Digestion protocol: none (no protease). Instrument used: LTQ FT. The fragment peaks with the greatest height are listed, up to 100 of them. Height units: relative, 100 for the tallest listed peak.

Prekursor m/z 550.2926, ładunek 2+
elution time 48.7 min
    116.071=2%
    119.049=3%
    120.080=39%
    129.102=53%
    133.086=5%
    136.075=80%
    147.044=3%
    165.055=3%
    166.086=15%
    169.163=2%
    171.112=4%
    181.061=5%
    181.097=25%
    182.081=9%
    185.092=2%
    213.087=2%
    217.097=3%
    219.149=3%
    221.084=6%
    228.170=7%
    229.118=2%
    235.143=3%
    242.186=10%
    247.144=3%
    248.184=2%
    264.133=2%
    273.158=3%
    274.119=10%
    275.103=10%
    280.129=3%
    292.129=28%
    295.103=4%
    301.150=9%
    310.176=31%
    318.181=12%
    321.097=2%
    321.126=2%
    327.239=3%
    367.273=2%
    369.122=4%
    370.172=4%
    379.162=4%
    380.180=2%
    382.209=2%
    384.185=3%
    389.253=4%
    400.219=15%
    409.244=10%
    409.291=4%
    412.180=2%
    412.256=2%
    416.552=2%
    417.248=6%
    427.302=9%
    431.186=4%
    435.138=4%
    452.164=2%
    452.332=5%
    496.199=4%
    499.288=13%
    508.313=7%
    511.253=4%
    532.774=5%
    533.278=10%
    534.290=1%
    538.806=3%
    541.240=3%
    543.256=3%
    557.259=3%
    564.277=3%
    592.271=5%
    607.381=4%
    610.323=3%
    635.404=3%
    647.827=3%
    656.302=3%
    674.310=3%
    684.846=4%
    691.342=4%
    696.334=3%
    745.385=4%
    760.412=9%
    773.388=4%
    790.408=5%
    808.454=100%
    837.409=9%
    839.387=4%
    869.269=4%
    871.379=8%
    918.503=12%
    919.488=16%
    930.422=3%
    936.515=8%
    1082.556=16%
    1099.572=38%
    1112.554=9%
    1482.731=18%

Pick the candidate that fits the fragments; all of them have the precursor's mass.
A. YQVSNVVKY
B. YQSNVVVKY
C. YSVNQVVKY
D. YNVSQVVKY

Option B. Matched b and y ions by option: 11 for A, 13 for B, 9 for C and 9 for D.

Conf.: very strong
Fragment ions: 136.08 -> immonium Y | 182.08 -> y1 | 228.17 -> internal VK | 264.13 -> a2 | 274.12 -> b2-H2O | 275.10 -> b2-NH3 | 292.13 -> b2 | 301.15 -> internal SNV | 310.18 -> y2 | 327.24 -> internal VVK | 379.16 -> b3 | 400.22 -> internal SNVV | 409.24 -> y3 | 412.26 -> internal NVVV | 508.31 -> y4 | 564.28 -> a5 | 592.27 -> b5 | 607.38 -> y5 | 674.31 -> b6-NH3 | 691.34 -> b6 | 773.39 -> b7-NH3 | 790.41 -> b7 | 808.45 -> y7 | 918.50 -> b8 | 919.49 -> y8-NH3 | 936.52 -> y8 | 1099.57 -> parent